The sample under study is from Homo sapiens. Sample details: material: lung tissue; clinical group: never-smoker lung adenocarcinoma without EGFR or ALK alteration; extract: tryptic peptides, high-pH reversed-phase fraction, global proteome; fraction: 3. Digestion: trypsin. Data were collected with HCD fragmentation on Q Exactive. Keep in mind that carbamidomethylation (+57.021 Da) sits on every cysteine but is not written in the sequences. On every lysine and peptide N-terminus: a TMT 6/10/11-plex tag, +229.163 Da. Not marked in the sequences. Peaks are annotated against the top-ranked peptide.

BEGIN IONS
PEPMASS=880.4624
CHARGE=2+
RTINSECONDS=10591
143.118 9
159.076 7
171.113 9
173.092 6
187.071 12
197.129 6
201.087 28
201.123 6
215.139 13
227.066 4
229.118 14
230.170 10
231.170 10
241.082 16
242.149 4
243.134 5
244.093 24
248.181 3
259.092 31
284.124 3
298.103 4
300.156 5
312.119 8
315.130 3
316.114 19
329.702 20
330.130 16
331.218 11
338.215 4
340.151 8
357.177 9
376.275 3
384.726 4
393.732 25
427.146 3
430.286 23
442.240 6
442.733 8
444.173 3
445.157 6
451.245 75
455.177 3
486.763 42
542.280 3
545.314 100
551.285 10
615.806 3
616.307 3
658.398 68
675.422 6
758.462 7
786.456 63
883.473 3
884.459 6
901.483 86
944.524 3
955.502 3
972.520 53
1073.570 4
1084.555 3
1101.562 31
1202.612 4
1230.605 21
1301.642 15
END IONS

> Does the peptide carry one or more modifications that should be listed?
The answer is no.

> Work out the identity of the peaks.
m/z 545.314: b3
m/z 901.483: b6
m/z 658.398: b4
m/z 786.456: b5
m/z 972.520: b7
m/z 259.092: int(EE)
m/z 1101.562: b8
m/z 201.087: int(AE)
m/z 244.093: int(QD)
m/z 430.286: b2
m/z 1230.605: b9
m/z 316.114: int(DAE)
m/z 241.082: int(EE-H2O)
m/z 330.130: int(AEE)
m/z 1301.642: b10
m/z 229.118: int(DL)
m/z 215.139: int(EL-CO)
m/z 187.071: int(DA)
m/z 331.218: b1
m/z 230.170: cleaved tag
m/z 231.170: y2
m/z 143.118: int(AV-CO)
m/z 171.113: int(AV)
m/z 357.177: int(DLQ)
m/z 312.119: int(AEE-H2O)
m/z 159.076: int(DA-CO)
m/z 758.462: a5
m/z 173.092: int(AE-CO)
m/z 884.459: b6-NH3
m/z 201.123: int(DL-CO)
m/z 445.157: int(DAEE)
m/z 300.156: int(EAV)
m/z 243.134: int(EL)
m/z 1202.612: a9
m/z 298.103: int(DAE-H2O)
m/z 242.149: int(LQ)
m/z 1073.570: a8
m/z 315.130: int(QDA)
m/z 944.524: a7
m/z 444.173: int(QDAE)
m/z 883.473: b6-H2O
m/z 955.502: b7-NH3

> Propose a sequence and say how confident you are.
TVDLQDAEEAVELV, 99%

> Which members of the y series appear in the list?
y2.

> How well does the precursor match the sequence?
theoretical_mz=880.4618; error=+0.7 ppm.